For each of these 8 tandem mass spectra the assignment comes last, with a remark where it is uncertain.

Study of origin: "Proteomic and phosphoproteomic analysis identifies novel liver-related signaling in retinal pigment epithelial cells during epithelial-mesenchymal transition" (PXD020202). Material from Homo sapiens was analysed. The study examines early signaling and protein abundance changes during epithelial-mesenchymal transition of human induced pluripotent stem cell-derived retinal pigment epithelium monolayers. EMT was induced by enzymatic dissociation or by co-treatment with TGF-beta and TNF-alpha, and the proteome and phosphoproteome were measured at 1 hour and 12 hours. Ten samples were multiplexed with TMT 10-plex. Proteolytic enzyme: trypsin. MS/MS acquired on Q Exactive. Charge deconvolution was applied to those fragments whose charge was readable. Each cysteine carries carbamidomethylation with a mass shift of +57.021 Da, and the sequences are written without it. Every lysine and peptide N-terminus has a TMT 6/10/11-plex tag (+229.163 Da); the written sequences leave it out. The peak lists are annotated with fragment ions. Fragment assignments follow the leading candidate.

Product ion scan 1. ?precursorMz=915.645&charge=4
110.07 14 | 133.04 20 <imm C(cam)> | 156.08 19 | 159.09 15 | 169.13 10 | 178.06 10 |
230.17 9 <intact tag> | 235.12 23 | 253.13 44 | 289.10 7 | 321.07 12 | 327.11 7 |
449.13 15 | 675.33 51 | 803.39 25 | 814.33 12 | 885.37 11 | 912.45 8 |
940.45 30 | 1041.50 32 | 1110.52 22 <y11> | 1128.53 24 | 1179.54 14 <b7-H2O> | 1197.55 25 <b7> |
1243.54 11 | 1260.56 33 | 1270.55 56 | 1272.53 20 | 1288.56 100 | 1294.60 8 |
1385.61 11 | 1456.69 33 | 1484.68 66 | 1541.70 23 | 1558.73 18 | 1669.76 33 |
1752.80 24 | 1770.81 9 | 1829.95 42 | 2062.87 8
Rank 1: NCRYDVCSCSDGRECLCGALASYAAACAGR
Assignment confidence: about even, 60%
Observed mass: 3658.551 Da

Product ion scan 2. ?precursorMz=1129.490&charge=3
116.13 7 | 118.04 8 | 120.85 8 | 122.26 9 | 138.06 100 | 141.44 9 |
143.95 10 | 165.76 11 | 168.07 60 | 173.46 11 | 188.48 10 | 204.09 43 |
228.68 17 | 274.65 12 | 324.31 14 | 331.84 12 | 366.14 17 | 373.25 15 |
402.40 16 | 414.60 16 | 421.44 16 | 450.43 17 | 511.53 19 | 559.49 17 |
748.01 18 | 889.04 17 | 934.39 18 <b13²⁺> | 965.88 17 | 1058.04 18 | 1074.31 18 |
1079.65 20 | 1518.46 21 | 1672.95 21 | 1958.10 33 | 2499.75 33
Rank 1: TM(+15.99)HGT(+79.97)PISFSCS(+79.97)RTRAGELMVGEDDAR
Assignment confidence: less likely, 10%
Close rivals: TM(+15.99)HGT(+79.97)PISFS(+79.97)CSRTRAGELMVGEDDAR, less likely, 10%; TM(+15.99)HGT(+79.97)PIS(+79.97)FSCSRTRAGELMVGEDDAR, less likely, 10%; TM(+15.99)HGT(+79.97)PISFSCSRT(+79.97)RAGELMVGEDDAR, less likely, 5%
Observed mass: 3385.448 Da

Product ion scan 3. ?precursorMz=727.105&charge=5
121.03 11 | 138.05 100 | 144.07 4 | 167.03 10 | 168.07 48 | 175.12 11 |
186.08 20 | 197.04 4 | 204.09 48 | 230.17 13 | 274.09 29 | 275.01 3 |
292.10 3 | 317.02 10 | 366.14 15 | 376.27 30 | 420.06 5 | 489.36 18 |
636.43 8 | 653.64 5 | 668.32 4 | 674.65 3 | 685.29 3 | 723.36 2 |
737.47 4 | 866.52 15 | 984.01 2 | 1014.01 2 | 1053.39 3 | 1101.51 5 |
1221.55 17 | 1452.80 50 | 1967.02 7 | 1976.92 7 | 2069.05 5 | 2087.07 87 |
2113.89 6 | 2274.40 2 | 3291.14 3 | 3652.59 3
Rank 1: none found
Observed mass: 3630.489 Da

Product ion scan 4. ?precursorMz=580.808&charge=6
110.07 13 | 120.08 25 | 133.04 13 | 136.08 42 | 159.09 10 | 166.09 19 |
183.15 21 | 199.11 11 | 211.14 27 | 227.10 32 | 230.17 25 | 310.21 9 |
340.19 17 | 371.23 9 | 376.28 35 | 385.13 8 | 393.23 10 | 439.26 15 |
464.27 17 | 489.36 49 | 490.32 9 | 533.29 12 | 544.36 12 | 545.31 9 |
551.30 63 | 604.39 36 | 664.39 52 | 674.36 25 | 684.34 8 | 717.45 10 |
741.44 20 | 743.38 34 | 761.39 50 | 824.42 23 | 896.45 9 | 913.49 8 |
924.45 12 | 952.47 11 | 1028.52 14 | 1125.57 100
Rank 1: unknown
Observed mass: 3478.804 Da

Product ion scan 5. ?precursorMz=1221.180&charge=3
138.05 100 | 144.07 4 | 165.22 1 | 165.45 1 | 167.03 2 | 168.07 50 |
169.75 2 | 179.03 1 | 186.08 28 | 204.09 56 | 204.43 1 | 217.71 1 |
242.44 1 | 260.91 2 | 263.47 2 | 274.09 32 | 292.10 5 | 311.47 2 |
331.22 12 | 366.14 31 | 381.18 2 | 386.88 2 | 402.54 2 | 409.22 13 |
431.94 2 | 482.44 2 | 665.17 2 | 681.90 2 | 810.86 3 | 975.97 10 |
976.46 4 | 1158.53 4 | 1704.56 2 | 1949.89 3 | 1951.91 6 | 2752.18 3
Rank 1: none found
Observed mass: 3660.518 Da

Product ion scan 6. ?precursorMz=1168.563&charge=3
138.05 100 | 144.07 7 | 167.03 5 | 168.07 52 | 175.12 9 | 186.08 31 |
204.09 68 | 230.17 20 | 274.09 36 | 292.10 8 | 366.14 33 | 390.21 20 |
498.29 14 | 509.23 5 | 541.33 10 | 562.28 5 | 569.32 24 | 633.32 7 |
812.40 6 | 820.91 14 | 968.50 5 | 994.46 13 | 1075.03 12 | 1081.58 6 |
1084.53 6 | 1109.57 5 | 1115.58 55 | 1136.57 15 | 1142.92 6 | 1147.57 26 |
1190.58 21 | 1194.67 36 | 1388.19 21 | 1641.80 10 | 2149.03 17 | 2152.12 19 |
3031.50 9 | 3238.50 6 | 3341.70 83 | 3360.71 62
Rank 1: unknown
Observed mass: 3502.667 Da

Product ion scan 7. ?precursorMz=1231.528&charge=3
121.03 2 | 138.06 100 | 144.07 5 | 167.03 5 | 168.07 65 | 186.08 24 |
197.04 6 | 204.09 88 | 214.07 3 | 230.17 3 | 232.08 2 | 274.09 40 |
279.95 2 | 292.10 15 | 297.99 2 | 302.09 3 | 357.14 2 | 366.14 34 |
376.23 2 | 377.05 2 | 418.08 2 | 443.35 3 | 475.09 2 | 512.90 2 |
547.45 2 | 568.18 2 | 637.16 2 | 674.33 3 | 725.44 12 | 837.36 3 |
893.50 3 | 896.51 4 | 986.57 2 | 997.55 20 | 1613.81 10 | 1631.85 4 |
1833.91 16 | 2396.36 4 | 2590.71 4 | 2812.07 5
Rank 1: no peptide assigned
Observed mass: 3691.562 Da

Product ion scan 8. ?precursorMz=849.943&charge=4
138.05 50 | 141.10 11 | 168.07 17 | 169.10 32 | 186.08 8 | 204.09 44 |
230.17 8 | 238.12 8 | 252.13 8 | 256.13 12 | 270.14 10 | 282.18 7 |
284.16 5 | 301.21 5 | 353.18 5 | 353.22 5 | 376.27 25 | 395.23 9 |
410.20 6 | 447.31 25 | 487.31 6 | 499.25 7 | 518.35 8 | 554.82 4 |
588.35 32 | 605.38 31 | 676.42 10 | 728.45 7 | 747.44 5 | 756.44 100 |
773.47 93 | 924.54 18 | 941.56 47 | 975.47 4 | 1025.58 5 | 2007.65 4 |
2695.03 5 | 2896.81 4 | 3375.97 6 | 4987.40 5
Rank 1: no confident match
Observed mass: 3395.743 Da